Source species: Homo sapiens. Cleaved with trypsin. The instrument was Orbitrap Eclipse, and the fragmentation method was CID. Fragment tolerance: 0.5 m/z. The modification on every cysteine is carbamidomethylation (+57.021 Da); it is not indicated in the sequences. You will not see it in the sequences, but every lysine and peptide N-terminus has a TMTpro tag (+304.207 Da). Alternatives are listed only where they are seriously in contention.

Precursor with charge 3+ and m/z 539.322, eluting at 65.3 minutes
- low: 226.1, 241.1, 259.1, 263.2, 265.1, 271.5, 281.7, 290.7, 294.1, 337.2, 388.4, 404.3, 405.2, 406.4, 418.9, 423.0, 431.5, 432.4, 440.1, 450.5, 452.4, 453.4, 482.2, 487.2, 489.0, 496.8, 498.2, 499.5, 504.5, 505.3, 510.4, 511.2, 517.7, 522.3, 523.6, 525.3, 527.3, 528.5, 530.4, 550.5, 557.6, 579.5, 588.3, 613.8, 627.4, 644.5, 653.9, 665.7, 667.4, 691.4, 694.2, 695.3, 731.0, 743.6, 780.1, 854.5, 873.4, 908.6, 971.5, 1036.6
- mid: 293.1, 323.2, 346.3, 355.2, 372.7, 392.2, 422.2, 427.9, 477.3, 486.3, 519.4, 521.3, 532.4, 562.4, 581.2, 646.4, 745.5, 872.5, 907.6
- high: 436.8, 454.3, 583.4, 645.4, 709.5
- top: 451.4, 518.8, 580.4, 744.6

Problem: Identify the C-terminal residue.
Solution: The residue is lysine (K).

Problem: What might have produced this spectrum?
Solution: NIIVYEEK [99%]

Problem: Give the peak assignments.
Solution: 323.2 is b3++ | 355.2 is y3++ | 372.7 is b4++ | 427.9 is y4-H2O++ | 436.8 is y4++ | 451.4 is y1 | 452.4 is y1 isotope | 454.3 is b5++ | 477.3 is y5-H2O++ | 486.3 is y5++ | 504.5 is a2 | 518.8 is b6++ | 532.4 is b2 | 562.4 is y2-H2O | 580.4 is y2 | 581.2 is y2 isotope | 583.4 is b7++ | 627.4 is b3-H2O | 645.4 is b3 | 646.4 is b3 isotope | 691.4 is y3-H2O | 709.5 is y3 | 744.6 is b4 | 745.5 is b4 isotope | 854.5 is y4-H2O | 872.5 is y4 | 873.4 is y4 isotope | 907.6 is b5 | 908.6 is b5 isotope | 971.5 is y5 | 1036.6 is b6

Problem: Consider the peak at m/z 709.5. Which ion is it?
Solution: m/z 709.5 is labelled y3, which refers to the last 3 residues (EEK), charge 1+.

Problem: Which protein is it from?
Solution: Serine protease FAM111B (FAM111B, Q6SJ93), residues 128 to 135.

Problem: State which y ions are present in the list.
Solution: y1, y2, y3, y4 and y5.